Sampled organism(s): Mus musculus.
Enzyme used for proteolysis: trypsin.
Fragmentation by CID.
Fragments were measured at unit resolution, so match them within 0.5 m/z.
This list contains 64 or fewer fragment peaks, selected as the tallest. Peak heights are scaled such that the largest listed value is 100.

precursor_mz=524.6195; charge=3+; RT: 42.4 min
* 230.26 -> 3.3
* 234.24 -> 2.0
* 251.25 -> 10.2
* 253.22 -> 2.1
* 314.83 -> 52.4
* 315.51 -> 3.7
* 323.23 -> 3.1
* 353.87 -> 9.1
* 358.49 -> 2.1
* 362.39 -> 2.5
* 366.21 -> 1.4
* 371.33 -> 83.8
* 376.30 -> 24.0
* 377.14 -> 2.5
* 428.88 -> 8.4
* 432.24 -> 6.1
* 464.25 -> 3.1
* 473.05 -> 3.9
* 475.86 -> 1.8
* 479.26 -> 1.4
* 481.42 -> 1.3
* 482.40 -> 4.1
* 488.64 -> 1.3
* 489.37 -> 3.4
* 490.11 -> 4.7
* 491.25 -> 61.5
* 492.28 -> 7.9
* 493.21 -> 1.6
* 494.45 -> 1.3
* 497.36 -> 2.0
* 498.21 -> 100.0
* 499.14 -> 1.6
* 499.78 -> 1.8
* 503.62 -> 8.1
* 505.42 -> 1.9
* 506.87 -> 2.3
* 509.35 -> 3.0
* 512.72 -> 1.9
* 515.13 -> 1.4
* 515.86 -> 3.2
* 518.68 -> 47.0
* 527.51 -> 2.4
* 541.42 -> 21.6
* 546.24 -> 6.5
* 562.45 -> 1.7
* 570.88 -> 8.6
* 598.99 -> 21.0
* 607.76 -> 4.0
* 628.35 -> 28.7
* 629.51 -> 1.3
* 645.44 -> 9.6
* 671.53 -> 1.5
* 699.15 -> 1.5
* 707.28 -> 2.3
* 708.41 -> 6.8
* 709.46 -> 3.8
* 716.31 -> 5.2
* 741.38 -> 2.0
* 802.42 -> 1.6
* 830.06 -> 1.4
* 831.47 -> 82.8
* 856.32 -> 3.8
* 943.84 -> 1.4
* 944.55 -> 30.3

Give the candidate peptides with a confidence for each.
[TMT6plex]-SDNVADLHDK[TMT6plex] [0.99]

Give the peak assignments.
314.83  y3²⁺
371.33  y4²⁺
376.30  y1
377.14  y1+i
428.88  y5²⁺
432.24  b2
491.25  y2
492.28  y2+i
518.68  precursor-H2O³⁺
541.42  b8²⁺
546.24  b3
570.88  y8²⁺
598.99  b9²⁺
645.44  b4
716.31  b5
831.47  b6
944.55  b7